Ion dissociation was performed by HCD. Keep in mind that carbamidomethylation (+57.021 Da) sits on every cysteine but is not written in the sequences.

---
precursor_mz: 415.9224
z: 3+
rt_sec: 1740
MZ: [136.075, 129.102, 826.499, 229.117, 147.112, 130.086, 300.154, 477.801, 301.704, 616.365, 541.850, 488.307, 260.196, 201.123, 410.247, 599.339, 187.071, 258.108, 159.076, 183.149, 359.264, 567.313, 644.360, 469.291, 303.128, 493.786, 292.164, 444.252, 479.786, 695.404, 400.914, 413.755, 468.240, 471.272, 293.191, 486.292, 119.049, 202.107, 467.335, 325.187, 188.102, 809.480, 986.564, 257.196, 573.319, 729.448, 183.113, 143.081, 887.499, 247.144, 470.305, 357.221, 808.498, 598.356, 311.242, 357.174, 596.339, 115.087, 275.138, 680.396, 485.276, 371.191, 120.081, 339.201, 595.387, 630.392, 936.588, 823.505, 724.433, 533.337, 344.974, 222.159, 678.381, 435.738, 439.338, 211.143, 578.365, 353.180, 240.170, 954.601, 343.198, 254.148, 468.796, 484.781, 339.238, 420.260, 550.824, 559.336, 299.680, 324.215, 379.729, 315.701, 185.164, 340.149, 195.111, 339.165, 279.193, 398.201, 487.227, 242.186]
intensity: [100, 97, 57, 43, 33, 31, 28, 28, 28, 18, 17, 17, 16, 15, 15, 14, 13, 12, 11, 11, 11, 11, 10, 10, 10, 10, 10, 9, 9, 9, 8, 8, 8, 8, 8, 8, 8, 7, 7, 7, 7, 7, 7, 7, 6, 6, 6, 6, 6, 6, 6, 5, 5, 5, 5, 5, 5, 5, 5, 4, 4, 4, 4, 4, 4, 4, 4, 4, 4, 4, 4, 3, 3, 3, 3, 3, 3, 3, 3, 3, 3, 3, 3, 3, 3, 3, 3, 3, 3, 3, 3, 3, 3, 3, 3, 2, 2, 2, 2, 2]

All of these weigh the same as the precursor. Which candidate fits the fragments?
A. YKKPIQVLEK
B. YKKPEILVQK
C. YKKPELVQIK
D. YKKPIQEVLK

Selected: D, YKKPIQEVLK. The matched b and y ions number 14 for A, 10 for B, 12 for C and 20 for D.

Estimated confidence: 99%
Assigned peaks:
* 129.102 = y1-H2O
* 130.086 = y1-NH3
* 136.075 = immonium Y
* 147.112 = y1
* 183.149 = int. PI-CO
* 201.123 = int. EV-CO
* 211.143 = int. PI
* 229.117 = int. EV
* 242.186 = y2-H2O
* 257.196 = int. KK
* 258.108 = int. QE
* 260.196 = y2
* 275.138 = b2-NH3
* 292.164 = b2
* 299.680 = y5-H2O²⁺
* 315.701 = b5²⁺
* 339.165 = int. QEV-H2O
* 339.201 = int. PIQ
* 339.238 = int. KPI
* 353.180 = int. IQE-H2O
* 357.174 = int. QEV
* 359.264 = y3
* 371.191 = int. IQE
* 379.729 = b6²⁺
* 410.247 = p-NH3³⁺
* 413.755 = y7²⁺
* 420.260 = b3
* 435.738 = b7-NH3²⁺
* 444.252 = b7²⁺
* 467.335 = int. KKPI
* 468.796 = y8-H2O²⁺
* 469.291 = y8-NH3²⁺
* 477.801 = y8²⁺
* 484.781 = b8-H2O²⁺
* 485.276 = b8-NH3²⁺
* 488.307 = y4
* 493.786 = b8²⁺
* 533.337 = y9-NH3²⁺
* 541.850 = y9²⁺
* 567.313 = int. PIQEV
* 598.356 = y5-H2O
* 599.339 = y5-NH3
* 616.365 = y5
* 630.392 = b5
* 680.396 = int. PIQEVL
* 729.448 = y6
* 808.498 = y7-H2O
* 809.480 = y7-NH3
* 826.499 = y7
* 887.499 = b7
* 936.588 = y8-H2O
* 954.601 = y8
* 986.564 = b8